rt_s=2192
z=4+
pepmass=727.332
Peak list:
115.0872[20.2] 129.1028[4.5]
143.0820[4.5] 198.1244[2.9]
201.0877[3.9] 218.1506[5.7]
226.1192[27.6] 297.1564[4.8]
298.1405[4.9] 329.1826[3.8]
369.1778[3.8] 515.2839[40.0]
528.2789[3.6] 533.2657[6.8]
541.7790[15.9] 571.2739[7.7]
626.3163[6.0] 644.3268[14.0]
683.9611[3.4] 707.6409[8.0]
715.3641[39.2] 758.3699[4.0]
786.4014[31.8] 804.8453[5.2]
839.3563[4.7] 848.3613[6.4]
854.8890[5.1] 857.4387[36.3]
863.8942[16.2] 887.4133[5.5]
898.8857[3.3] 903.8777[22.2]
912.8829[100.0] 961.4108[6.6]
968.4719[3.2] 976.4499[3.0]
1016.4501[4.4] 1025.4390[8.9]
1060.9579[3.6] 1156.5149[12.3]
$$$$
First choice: KAEGAATEEEGT[Phospho]PKESEPQAAAEPAEAK
Estimated confidence: highly likely, 95%
Modifications: phosphorylation on T12
Elemental formula: C117H189N32O52P
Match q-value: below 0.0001
Protein match: Brain acid soluble protein 1 (BASP1, P80723)
Location: 25-52
Residues the ladder does not order: K1-E3, G4-A6, T7-E8, G11-E15, P24-E26, A27-K28
Labelled peaks:
115.09 internal-AA-CO
129.10 y1-H2O
143.08 internal-AA
198.12 internal-PQ-CO
201.09 internal-AE
218.15 y2
226.12 internal-PQ
297.16 internal-PQA
298.14 internal-AEP
329.18 b3
369.18 b4-NH3
515.28 y5
528.28 b6
533.27 y11-NH3^2+
541.78 y11^2+
571.27 internal-PKESE
626.32 y6-H2O
644.33 y6
683.96 b19^3+
707.64 b20^3+
715.36 y7
758.37 b8
786.40 y8
804.85 b15^2+
839.36 b16-H2O^2+
848.36 b16^2+
857.44 y9
863.89 b17-H3PO4^2+
887.41 b9
903.88 b17-H2O^2+
912.88 b17^2+
961.41 b18^2+
968.47 y10-NH3
976.45 b19-H3PO4^2+
1016.45 b10
1025.44 b19^2+
1060.96 b20^2+
1156.51 b12-H3PO4

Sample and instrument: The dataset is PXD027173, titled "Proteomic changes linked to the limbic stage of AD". The sample comes from Homo sapiens. Sample details: material: brain tissue, perirhinal cortex; clinical group: Alzheimer's disease (Braak stage III-IV); extract: Fe(III)-IMAC phosphopeptide enrichment. Proteins were subjected to digestion with trypsin. Instrument used: Q Exactive HF. Fragmentation used: HCD.